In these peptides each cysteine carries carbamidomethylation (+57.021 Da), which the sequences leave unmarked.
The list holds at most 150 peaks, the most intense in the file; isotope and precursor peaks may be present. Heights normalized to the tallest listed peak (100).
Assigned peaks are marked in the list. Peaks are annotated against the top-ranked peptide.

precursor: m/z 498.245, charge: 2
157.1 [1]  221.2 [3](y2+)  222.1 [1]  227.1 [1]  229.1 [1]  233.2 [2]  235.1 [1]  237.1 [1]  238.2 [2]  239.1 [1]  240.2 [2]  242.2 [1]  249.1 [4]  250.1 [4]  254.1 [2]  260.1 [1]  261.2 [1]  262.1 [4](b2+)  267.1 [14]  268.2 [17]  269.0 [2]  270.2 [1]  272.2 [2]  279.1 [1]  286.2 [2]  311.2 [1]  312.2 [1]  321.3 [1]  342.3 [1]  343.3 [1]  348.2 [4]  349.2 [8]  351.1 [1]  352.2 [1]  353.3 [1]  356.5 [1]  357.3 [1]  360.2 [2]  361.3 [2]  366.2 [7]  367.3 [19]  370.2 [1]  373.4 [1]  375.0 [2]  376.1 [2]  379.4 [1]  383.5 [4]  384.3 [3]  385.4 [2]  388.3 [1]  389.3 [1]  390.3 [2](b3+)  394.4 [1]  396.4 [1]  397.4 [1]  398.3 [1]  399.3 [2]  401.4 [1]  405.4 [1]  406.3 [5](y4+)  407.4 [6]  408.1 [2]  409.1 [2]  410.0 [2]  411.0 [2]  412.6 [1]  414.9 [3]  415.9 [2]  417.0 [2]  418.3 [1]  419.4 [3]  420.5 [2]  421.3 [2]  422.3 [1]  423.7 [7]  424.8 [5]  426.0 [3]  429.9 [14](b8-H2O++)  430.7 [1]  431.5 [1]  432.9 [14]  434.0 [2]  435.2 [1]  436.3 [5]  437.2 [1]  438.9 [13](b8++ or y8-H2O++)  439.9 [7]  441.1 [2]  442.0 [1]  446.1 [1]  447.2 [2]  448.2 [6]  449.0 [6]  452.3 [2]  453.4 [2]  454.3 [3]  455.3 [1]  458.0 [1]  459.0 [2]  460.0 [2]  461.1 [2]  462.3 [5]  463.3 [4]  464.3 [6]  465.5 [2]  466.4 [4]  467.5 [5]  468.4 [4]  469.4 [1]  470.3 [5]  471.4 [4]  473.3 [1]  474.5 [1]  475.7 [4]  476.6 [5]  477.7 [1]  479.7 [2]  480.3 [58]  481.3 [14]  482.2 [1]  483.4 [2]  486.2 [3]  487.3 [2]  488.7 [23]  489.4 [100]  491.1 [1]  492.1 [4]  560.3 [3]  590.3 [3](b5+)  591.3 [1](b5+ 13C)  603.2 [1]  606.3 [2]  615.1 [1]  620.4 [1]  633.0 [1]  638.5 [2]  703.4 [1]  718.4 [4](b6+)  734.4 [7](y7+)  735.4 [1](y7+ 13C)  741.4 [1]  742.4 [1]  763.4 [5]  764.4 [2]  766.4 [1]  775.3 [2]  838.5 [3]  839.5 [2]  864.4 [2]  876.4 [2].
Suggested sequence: TCKVTQGTT [99%]
Chemical formula: C39H70N12O16S; Intensity explained: 9%; Bond coverage: 5 of 8; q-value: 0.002; Measured neutral mass: 994.475 Da; Cleavage: one end was not made by the enzyme

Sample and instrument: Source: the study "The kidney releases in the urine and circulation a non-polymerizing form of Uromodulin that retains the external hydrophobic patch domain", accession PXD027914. This sample is of Homo sapiens origin. Experimental condition: method: Orbitrap Fusion Lumos, chymotrypsin digest, CID. Protease used: chymotrypsin. Note that fragmentation was by CID. MS2 resolution: low (0.5 m/z tolerance).